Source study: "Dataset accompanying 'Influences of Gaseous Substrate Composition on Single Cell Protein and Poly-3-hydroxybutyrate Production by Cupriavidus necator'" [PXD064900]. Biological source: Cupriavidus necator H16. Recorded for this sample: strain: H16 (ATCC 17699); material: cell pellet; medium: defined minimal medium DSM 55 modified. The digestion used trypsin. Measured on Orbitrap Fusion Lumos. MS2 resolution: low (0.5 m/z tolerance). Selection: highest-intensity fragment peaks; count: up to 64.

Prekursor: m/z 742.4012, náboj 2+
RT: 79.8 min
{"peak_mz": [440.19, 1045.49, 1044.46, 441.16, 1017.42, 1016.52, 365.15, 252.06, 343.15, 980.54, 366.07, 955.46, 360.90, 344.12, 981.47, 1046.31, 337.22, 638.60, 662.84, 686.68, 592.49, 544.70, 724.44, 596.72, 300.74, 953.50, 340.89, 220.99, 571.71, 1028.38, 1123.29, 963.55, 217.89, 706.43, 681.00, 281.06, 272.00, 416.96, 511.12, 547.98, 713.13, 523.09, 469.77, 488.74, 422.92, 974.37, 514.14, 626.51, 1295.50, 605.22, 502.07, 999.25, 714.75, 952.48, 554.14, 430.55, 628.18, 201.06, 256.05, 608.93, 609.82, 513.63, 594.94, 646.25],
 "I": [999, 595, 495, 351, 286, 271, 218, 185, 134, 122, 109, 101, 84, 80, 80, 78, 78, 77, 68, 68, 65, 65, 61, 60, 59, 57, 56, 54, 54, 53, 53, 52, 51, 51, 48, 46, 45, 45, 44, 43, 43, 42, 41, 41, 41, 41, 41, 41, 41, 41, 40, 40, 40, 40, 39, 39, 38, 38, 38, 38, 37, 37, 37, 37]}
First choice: RVIVAM[Oxidation]AESAPPGLG, very strong
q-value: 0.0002
Assigned peaks: 256.05: b2+ | 343.15: y4+ | 440.19: y5+ | 441.16: y5+ isotope | 511.12: y6+ | 955.46: b9-H2O+ | 1016.52: y11+ | 1044.46: b10+ | 1295.50: b13+